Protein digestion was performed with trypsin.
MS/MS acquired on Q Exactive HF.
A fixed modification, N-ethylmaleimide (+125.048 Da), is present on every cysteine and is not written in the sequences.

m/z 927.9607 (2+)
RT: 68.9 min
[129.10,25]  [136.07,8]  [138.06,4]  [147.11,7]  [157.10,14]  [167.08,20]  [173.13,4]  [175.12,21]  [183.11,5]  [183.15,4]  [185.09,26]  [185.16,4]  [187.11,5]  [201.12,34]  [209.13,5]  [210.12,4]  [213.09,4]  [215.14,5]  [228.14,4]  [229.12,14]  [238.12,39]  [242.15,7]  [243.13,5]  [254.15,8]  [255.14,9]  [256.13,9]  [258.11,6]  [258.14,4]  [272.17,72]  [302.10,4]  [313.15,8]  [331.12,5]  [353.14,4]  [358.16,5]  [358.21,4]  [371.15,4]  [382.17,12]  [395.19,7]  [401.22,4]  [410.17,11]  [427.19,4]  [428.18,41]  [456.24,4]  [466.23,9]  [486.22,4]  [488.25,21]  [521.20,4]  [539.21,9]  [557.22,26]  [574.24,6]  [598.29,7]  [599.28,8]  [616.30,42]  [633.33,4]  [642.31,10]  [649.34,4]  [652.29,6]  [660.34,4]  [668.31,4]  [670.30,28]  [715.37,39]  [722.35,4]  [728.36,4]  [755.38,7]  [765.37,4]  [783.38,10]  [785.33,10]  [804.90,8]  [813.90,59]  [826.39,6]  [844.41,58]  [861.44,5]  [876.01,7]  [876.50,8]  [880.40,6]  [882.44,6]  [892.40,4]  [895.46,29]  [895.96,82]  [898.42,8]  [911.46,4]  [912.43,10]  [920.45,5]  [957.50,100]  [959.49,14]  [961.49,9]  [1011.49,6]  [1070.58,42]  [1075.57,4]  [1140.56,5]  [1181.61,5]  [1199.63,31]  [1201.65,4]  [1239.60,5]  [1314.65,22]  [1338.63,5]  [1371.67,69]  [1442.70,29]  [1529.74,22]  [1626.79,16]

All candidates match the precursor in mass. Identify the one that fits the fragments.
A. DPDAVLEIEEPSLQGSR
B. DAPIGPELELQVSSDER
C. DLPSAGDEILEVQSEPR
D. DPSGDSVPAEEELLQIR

C, namely DLPSAGDEILEVQSEPR.

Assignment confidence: 99%
Matched peaks: 157.10 = int(PS-CO), 167.08 = int(PS-H2O), 175.12 = y1, 185.09 = int(PS), 201.12 = a2, 215.14 = int(EI-CO), 228.14 = int(VQ), 229.12 = b2, 238.12 = int(PSA-H2O), 243.13 = int(EI), 255.14 = y2-NH3, 256.13 = int(PSA), 272.17 = y2, 302.10 = int(GDE), 313.15 = int(PSAG), 331.12 = int(SAGD), 358.16 = int(DEI), 395.19 = b4-H2O, 401.22 = y3, 428.18 = int(PSAGD), 466.23 = b5-H2O, 488.25 = y4, 557.22 = int(PSAGDE), 598.29 = y5-H2O, 599.28 = y5-NH3, 616.30 = y5, 715.37 = y6, 765.37 = y14++, 785.33 = b8, 804.90 = y15-H2O++, 813.90 = y15++, 826.39 = y7-H2O, 844.41 = y7, 861.44 = y16-H2O++, 880.40 = b9-H2O, 898.42 = b9, 957.50 = y8, 1011.49 = b10, 1070.58 = y9, 1181.61 = y10-H2O, 1199.63 = y10, 1239.60 = b12, 1314.65 = y11, 1371.67 = y12, 1442.70 = y13, 1529.74 = y14, 1626.79 = y15